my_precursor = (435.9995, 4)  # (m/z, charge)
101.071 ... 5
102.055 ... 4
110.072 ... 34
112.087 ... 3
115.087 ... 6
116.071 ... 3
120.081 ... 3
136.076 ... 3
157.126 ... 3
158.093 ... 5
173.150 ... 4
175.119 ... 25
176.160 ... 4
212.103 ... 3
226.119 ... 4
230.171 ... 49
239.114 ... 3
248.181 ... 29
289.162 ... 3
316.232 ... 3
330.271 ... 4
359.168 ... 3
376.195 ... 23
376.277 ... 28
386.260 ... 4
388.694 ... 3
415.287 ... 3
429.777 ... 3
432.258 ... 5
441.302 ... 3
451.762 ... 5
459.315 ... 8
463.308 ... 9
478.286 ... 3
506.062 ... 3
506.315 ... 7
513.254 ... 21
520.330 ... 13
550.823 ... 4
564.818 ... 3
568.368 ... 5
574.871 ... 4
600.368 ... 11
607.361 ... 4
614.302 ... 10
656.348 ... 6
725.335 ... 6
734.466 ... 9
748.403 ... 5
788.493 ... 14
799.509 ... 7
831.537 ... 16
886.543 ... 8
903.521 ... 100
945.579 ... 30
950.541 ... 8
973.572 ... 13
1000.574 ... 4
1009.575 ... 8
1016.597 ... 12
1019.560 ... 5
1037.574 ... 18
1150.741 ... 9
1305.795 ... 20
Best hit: [TMT6plex]-M[Oxidation]K[TMT6plex]ESSPSGSK[TMT6plex] - 0.90
Chemical formula: C65[13C]12H132N15[15N]3O24S | Theoretical neutral mass: 1739.9696 Da | Error: -0.4 ppm | Bond coverage: 8 of 9 | Precursor neutral mass: 1739.969 Da
Fragment annotation: immonium E (102.055), whole tag (230.171), y1 (376.277), b3++ (432.258), y2 (463.308), y3 (520.330), y4 (607.361), b2 (734.466), b3-CH4SO (799.509), b4-CH4SO (886.543), b4 (950.541), b5-CH4SO (973.572), a5 (1009.575), b5-H2O (1019.560), b5 (1037.574)

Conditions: The biological material was derived from Homo sapiens. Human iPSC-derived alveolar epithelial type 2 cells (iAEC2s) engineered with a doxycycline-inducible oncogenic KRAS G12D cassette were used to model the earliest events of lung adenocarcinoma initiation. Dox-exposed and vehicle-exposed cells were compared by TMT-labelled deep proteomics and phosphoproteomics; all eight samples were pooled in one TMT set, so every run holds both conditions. Sample conditions: strain: iPSC line with NKX2-1 GFP and SFTPC tdTomato reporters; material: iPSC-derived alveolar epithelial type 2 cells; genotype: doxycycline-inducible KRAS G12D in AAVS1; extract: whole proteome; tmt mix: doxycycline vs vehicle. Digestion protease: trypsin. Instrument | Q Exactive HF-X. Peaks come from MaxQuant's processed lists, in which most multiply charged fragments are given as 1+.